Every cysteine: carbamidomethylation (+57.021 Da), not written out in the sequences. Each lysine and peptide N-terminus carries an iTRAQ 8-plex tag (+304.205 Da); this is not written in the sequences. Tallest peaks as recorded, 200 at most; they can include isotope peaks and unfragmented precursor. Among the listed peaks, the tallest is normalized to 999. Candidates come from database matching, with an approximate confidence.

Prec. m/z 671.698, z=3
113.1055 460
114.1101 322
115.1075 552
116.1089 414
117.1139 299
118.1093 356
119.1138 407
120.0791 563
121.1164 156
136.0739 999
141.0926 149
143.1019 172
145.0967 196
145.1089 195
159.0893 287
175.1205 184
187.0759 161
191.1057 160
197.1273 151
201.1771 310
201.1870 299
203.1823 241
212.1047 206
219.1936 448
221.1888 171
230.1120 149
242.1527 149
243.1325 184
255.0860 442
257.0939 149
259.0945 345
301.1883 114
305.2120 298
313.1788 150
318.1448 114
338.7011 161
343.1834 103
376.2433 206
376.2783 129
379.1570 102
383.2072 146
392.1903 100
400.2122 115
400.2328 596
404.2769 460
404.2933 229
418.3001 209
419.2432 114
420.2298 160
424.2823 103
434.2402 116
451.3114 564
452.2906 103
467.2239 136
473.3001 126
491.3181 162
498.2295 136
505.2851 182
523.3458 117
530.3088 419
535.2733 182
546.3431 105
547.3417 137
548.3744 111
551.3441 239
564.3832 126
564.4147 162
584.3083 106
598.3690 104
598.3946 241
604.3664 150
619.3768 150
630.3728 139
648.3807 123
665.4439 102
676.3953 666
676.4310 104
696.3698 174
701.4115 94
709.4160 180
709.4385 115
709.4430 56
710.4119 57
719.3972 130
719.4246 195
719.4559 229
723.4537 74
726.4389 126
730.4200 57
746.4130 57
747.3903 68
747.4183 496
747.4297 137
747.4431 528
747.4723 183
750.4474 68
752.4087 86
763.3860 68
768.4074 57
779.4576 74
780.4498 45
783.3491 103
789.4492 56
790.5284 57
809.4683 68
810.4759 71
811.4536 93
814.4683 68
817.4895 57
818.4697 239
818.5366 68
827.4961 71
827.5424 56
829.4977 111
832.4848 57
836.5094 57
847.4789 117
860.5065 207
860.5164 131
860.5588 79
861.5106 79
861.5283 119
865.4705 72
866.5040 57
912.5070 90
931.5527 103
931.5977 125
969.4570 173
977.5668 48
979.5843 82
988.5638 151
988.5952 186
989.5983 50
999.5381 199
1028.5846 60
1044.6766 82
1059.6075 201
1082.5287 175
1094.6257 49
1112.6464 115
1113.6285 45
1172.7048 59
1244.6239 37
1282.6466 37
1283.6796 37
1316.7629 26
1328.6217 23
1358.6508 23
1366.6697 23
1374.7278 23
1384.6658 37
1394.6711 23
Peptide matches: {"LETAVLLWMHDPAGR": "good, 90%"}
Formula: C84[13C]7H145N24[15N]O24S
Bonds covered: 9 of 14
Observed mass: 2012.072 Da
Residues whose order the peaks leave open: V5-L6, M9-D11, P12-G14
Explained peaks:
175.12 y1
400.23 y4
783.35 y7
392.19 y7²⁺
969.46 y8
1082.53 y9
418.30 b1
547.34 b2
648.38 b3
719.42 b4
931.60 b6
1044.68 b7
383.21 y4-NH3
498.23 y5-NH3
318.14 y6-NH3²⁺
630.37 b3-H2O
701.41 b4-H2O
159.09 W immonium
305.21 whole tag
113.11 tag reporter
114.11 tag reporter
115.11 tag reporter
116.11 tag reporter
117.11 tag reporter
118.11 tag reporter
119.11 tag reporter
121.12 tag reporter

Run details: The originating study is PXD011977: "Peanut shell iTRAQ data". This sample is of Arachis hypogaea origin. Sample details: run type: fraction series; material: shell; extract: high-pH reversed-phase peptide fraction; itraq channels: mixed treatment conditions. Digestion: trypsin. The mass spectrometer was TripleTOF 5600.